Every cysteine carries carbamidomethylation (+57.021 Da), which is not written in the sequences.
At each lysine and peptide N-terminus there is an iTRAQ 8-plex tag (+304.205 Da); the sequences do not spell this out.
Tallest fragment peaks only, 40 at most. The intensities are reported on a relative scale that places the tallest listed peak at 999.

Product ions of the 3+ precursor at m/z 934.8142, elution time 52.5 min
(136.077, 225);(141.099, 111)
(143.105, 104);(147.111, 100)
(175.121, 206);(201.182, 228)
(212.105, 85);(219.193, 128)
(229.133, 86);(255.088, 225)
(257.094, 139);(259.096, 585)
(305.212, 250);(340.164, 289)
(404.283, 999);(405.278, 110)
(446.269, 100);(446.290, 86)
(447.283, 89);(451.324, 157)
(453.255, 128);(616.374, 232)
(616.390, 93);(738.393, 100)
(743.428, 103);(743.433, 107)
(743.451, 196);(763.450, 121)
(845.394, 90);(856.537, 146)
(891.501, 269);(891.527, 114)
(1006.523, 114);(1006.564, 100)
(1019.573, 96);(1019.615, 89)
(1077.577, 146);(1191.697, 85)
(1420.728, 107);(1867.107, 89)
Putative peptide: VPN[Deamidated]QLYLTM[Oxidation]DDLADQFGIGTLR selected as M+1
Assignment confidence: possible, 55%
Lower-ranked matches: VPNQ[Deamidated]LYLTM[Oxidation]DDLADQFGIGTLR selected as M+1 - unlikely, 15%; VPN[Deamidated]Q[Deamidated]LYLTM[Oxidation]DDLADQFGIGTLR - unlikely, 15%
The extra dalton could be deamidation or an isotope peak.
From protein: Sulfite reductase [ferredoxin], chloroplastic (Ahy_B03g067018, A0A445A5G2)
Protein positions: 137-158
Neutral mass: 2801.421 Da (M+1 peak)
What each peak is (top candidate): 136.077 -> imm. Y, 175.121 -> y_1, 305.212 -> tag ion, 404.283 -> b_1, 446.269 -> y_4, 616.374 -> y_6, 763.450 -> y_7, 891.501 -> y_8, 1006.523 -> y_9, 1077.577 -> y_10, 1420.728 -> y_13

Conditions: The sample comes from Arachis hypogaea. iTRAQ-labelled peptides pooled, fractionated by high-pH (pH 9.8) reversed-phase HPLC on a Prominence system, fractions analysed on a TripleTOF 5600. Experimental condition: run type: fraction series; material: shell; extract: high-pH reversed-phase peptide fraction; itraq channels: mixed treatment conditions. Proteins were proteolysed with trypsin. Source instrument: TripleTOF 5600.